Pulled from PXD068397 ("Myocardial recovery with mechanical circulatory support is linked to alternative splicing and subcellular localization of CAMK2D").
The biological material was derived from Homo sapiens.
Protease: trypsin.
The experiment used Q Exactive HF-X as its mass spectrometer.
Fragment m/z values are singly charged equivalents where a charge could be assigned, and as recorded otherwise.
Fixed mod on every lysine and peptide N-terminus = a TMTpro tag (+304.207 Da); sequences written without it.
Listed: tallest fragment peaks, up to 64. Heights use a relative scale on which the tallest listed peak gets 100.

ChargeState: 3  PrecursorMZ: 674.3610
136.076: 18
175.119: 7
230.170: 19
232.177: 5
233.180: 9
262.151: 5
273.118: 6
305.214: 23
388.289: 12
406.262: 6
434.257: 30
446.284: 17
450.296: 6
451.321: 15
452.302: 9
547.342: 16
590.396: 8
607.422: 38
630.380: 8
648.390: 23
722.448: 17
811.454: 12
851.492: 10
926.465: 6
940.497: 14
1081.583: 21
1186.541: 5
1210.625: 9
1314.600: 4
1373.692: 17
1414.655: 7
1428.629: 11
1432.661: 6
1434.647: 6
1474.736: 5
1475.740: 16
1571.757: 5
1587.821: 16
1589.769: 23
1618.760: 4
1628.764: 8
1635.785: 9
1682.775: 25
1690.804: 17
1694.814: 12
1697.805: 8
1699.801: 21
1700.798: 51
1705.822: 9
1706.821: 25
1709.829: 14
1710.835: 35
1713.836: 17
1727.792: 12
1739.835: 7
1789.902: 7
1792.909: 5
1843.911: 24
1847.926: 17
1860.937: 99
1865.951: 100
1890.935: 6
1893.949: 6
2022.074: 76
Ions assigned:
* 451.321 = y1+
* 607.422 = y2+
* 722.448 = y3+
* 851.492 = y4+
* 1081.583 = y6+
* 1210.625 = y7+
* 1373.692 = y8+
* 1474.736 = y9+
* 1587.821 = y10+
* 434.257 = b1+
* 547.342 = b2+
* 648.390 = b3+
* 811.454 = b4+
* 940.497 = b5+
* 1414.655 = b9+
* 590.396 = y2-NH3+
* 630.380 = b3-H2O+
* 406.262 = a1+
* 136.076 = imm. Y
* 305.214 = whole tag
Proposed peptide: ELTYQ[+0.9840]TEEDRK (confidence 0.99)
Modified residues: deamidation on Q5
Calculated mass: 2020.0610 Da
Backbone bonds with an ion: 9 of 10
Precursor neutral mass: 2020.061 Da
Stretches of unproven order: T6-E7